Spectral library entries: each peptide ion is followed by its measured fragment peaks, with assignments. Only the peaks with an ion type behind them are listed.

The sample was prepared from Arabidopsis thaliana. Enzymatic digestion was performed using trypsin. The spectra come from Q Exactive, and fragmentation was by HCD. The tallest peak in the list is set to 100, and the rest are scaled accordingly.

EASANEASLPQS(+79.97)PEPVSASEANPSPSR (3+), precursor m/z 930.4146
197.129; 6 int(PV)
226.119; 6 int(PQ)
270.109; 4 b3-H2O
288.120; 4 b3
315.130; 6 int(ANE)
359.204; 11 y3
393.116; 14 int(PQS(+79.97))
446.236; 4 y4
455.189; 4 b5-H2O
473.198; 7 b5
543.289; 46 y5
584.229; 7 b6-H2O
585.219; 5 b6-NH3
602.240; 7 b6
619.213; 33 int(PQS(+79.97)PE)
641.312; 4 y13-NH3(2+)
649.820; 38 y13(2+)
655.266; 4 b7-H2O
656.258; 6 b7-NH3
657.333; 17 y6
673.277; 6 b7
728.369; 17 y7
742.302; 5 b8-H2O
743.293; 6 b8-NH3
760.313; 5 b8
762.871; 9 y15(2+)
797.380; 8 y16-H3PO4(2+)
797.882; 10 y16-H3PO4(2+)+i
845.404; 4 a9
855.385; 22 b9-H2O
857.415; 10 y8
873.396; 24 b9
909.935; 19 y18-H3PO4(2+)
944.443; 23 y9
949.922; 5 y18-H2O(2+)
950.416; 8 y18-NH3(2+)
958.924; 100 y18(2+)
966.477; 4 y19-H3PO4(2+)
1015.475; 24 y10
1058.979; 4 y20(2+)
1102.512; 43 y11
1167.540; 5 b12-H3PO4
1201.582; 4 y12
1298.637; 40 y13
1491.596; 6 b14
1524.733; 10 y15
Conf.: 99%

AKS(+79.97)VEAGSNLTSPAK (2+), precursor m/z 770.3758
200.139; 43 b2
269.161; 12 b3-H3PO4
315.203; 21 y3
368.229; 10 b4-H3PO4
402.234; 11 y4
503.283; 6 y5
685.868; 7 y14-H3PO4(2+)
721.388; 100 parent-H3PO4(2+)
761.375; 7 parent-H2O(2+)
874.465; 18 y9
945.499; 22 y10
1074.544; 27 y11
1173.609; 15 y12
1242.632; 42 y13-H3PO4
1340.608; 12 y13
Conf.: 99%

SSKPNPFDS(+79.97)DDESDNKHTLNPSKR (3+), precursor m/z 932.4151
212.103; 8 int(PN)
216.134; 7 int(SK)
285.155; 6 b3-H2O
303.166; 7 b3
476.770; 13 y8(2+)
487.299; 11 y4
497.236; 3 b5-NH3
514.261; 7 b5
540.818; 3 y9(2+)
571.252; 3 int(PNPFD)
597.839; 12 y10(2+)
601.343; 6 y5
698.871; 5 y12(2+)
714.427; 8 y6
763.391; 8 y13(2+)
815.472; 14 y7
820.904; 6 y14(2+)
831.692; 7 y21(3+)
873.413; 10 b8
874.416; 10 b8+i
878.421; 4 y15(2+)
899.755; 100 parent-H3PO4(3+)
912.930; 5 y16-H3PO4(2+)
913.431; 6 y16-H3PO4(2+)+i
926.412; 15 parent-H2O(3+)
952.532; 15 y8
961.915; 11 y16(2+)
970.442; 4 y17-H3PO4(2+)
981.884; 4 b17-H2O(2+)
1092.502; 21 y19-H3PO4(2+)
1141.491; 13 y19(2+)
1149.526; 3 y20-H3PO4(2+)
1198.049; 32 y21-H3PO4(2+)
1247.039; 19 y21(2+)
1270.463; 3 b11
1601.570; 3 b14
Conf.: 99%